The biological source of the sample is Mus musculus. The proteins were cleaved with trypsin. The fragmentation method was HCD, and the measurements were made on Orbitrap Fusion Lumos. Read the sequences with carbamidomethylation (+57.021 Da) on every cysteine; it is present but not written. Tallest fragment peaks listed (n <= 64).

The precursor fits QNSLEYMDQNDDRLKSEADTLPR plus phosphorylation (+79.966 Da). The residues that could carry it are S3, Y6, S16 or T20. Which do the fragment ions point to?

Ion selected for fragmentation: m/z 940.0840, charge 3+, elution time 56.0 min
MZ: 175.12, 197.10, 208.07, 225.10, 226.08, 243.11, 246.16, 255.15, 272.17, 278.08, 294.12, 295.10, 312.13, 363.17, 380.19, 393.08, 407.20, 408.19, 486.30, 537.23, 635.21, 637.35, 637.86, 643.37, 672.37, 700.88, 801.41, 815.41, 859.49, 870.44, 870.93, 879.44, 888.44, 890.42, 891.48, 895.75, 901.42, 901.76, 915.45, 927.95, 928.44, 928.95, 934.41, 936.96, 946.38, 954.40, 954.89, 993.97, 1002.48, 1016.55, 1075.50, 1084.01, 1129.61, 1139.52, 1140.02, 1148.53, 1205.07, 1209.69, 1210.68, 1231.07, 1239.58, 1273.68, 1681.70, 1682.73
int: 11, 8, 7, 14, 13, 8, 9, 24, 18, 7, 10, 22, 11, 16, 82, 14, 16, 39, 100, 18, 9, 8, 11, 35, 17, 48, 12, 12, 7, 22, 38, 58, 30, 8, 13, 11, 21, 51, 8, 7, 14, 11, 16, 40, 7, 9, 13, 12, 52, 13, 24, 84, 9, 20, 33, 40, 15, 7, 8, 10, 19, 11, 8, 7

The modification is assigned to S3: QNS(+79.97)LEYMDQNDDRLKSEADTLPR. The observation of y(18)^2+ at 1084.01, y(19)^2+ at 1148.53 and y(20)^2+ at 1205.07 is consistent with S3 and inconsistent with Y6. y(15)^2+ at 879.44, y(17)^2+ at 1002.48 and y(18)^2+ at 1084.01 can be matched with the modification on S3, but not with it on S16. The evidence from y(4) at 486.30, y(15)^2+ at 879.44 and y(18)^2+ at 1084.01 fits S3 and not T20.

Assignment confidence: 0.99
Fragment annotation: 175.12 [y(1)] | 272.17 [y(2)] | 486.30 [y(4)] | 672.37 [y(6)] | 801.41 [y(7)] | 888.44 [y(8)] | 1016.55 [y(9)] | 643.37 [y(11)^2+] | 700.88 [y(12)^2+] | 815.41 [y(14)^2+] | 879.44 [y(15)^2+] | 936.96 [y(16)^2+] | 1002.48 [y(17)^2+] | 1084.01 [y(18)^2+] | 1148.53 [y(19)^2+] | 1205.07 [y(20)^2+] | 243.11 [b(2)] | 255.15 [y(2)-NH3] | 870.44 [y(8)-H2O] | 870.93 [y(15)-NH3^2+] | 927.95 [y(16)-H2O^2+] | 928.44 [y(16)-NH3^2+] | 993.97 [y(17)-NH3^2+] | 1075.50 [y(18)-NH3^2+] | 1139.52 [y(19)-H2O^2+] | 1140.02 [y(19)-NH3^2+] | 1239.58 [y(21)-H3PO4^2+] | 225.10 [b(2)-H2O] | 226.08 [b(2)-NH3] | 312.13 [b(3)-H3PO4] | 393.08 [b(3)-NH3] | 635.21 [b(5)-NH3] | 934.41 [precursor-NH3^3+] | 537.23 [internal-LEYM]